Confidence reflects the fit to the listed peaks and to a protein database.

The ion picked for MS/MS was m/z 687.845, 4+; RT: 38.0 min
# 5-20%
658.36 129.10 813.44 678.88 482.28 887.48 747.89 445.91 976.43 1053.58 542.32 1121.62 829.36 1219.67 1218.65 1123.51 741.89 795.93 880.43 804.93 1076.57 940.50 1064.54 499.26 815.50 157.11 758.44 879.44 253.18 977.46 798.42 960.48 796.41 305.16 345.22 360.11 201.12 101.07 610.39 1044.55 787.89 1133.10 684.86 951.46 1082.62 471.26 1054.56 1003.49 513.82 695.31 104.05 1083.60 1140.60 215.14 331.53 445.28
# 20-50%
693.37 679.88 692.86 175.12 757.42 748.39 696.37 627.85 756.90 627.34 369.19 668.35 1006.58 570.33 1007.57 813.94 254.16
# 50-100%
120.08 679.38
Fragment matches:
* 120.08 = imm. F
* 693.37 = y12++ isotope
* 692.86 = y12++
* 175.12 = y1
* 748.39 = y13-NH3++
* 627.85 = y11++ isotope
* 756.90 = y13++
* 627.34 = y11++
* 570.33 = y10++
* 813.94 = y14++ isotope
* 813.44 = y14++
* 482.28 = y4
* 747.89 = y13-H2O++
* 976.43 = b9
* 1121.62 = y10-H2O
* 829.36 = b8
* 1123.51 = b10
* 804.93 = y14-NH3++
* 157.11 = y1-H2O
* 345.22 = y3
* 101.07 = imm. Q
* 610.39 = y5
* 1082.62 = y9
* 104.05 = imm. M
Candidate: LGDAIDEDFFLQMNGPEVFKHAVR, probability 0.99
Calculated mass: 2747.3377 Da
Share of listed intensity explained: 42%
From protein: Beta-ketoacyl-[acyl-carrier-protein] synthase III (fabH, A0A4P6HM95)
Location: 208-231
Probable second peptide in the scan: RPDLVDMIIFR [z=2] - b2 254.16, b3 369.19, b6 696.37, b8 940.50, y8 1006.58, b9 1053.58

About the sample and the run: Sample conditions: material: cells; genotype: wild type; treatment: electron donor: ethanol; dose: 20 mM; medium: sulfate basal medium with cobalt and vitamin B12; time: mid-exponential phase. Protease used: trypsin. Run on Orbitrap Exploris 480, fragmented with HCD.